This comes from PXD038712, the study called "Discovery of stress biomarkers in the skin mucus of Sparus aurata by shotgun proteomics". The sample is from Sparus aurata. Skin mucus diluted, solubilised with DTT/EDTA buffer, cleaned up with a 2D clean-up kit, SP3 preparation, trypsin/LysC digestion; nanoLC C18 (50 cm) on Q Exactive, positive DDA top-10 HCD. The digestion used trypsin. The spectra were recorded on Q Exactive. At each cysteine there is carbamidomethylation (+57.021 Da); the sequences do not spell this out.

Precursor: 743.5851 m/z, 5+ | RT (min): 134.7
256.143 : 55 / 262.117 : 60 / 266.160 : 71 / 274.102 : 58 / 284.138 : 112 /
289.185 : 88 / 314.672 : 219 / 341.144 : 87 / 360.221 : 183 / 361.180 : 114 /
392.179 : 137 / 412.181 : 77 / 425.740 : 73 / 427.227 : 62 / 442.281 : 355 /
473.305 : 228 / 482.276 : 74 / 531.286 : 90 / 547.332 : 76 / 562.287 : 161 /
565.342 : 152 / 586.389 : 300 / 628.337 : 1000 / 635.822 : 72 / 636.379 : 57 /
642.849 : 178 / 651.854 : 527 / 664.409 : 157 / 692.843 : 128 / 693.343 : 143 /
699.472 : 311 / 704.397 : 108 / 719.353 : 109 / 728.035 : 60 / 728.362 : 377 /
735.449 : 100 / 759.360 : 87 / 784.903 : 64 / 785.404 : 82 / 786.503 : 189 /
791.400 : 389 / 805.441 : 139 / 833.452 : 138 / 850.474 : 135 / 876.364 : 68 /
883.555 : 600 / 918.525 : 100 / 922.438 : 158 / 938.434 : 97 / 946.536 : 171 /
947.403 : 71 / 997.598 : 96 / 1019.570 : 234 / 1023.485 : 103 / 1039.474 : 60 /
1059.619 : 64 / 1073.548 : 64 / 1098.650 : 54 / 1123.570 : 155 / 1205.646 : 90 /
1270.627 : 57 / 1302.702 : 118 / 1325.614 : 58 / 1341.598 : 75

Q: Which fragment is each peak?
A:
289.185,y3 +AAK
360.221,y4 +A
473.305,y5 +L
586.389,y6 +I
699.472,y7 +L
786.503,y8 +S
883.555,y9 +P
442.281,y9++
997.598,y10 +N
1098.650,y11 +T
1073.548,y20++
266.160,b2 +KH
565.342,b5 +TVV
664.409,b6 +V
735.449,b7 +A
850.474,b8 +D
425.740,b8++
1123.570,b11 +TGD
562.287,b11++
1270.627,b12 +F
635.822,b12++
692.843,b13++ +N
728.362,b14++ +A
784.903,b15++ +I
547.332,b5-H2O
833.452,b8-NH3
719.353,b14-H2O++
262.117,FN internal
274.102,DTG internal
341.144,PQD internal
412.181,PQDA internal
693.343,b13++ M+1
785.404,b15++ M+1

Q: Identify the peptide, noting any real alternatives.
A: KHTVVVADTGDFNAIDEYKPQDATTNPSLILAAAK (very high, 99%)
Looks chimeric with: DLYANTVLSGGTTM(ox)YPGIADR/3 at m/z 744.36, with y3 361.180, b3 392.179, y5 531.286, y6 628.337, y7 791.400, y8 938.434, y9 1039.474, y13 1341.598